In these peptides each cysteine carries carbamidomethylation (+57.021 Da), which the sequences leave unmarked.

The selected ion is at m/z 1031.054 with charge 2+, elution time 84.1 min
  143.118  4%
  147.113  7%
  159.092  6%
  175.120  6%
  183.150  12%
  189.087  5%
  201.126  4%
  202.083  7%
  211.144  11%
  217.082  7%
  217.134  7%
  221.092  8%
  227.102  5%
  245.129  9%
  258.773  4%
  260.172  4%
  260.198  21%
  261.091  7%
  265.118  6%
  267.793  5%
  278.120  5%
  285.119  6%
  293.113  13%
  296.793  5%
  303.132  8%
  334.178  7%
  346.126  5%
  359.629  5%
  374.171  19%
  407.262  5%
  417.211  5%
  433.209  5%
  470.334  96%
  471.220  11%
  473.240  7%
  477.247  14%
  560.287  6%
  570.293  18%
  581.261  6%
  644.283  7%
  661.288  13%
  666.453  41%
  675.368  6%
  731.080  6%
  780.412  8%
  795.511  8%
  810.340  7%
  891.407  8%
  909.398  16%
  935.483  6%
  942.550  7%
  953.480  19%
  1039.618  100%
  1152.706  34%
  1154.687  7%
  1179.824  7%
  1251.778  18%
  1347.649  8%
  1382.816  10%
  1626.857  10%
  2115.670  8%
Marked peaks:
147.113 y(1)
260.198 y(2)
470.334 y(4)
666.453 y(6)
795.511 y(7)
942.550 y(8)
1039.618 y(9)
1152.706 y(10)
1251.778 y(11)
1382.816 y(12)
1626.857 y(14)
221.092 b(2)
334.178 b(3)
810.340 b(7)
909.398 b(8)
417.211 b(4)-H2O
661.288 b(6)-H2O
891.407 b(8)-H2O
183.150 int. LP-CO
189.087 int. TD-CO
211.144 int. LP
217.082 int. TD
217.134 int. PF-CO
227.102 int. EP
245.129 int. PF
261.091 int. EM
346.126 int. TDE
374.171 int. PFE
473.240 int. EMVL
570.293 int. PFEPV
Match: YGLTDEMVLPFEPVPIIK
Probability correct: 99%
Modifications: none; Monoisotopic mass: 2060.0904 Da; Intensity explained: 71%; Backbone bonds with an ion: 13 of 17; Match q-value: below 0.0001; Precursor neutral mass: 2060.093 Da; Residues whose order the peaks leave open: Y1-G2, D5-E6, P13-V14, P15-I16

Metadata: Enzyme: trypsin. Precursor fragmentation: HCD.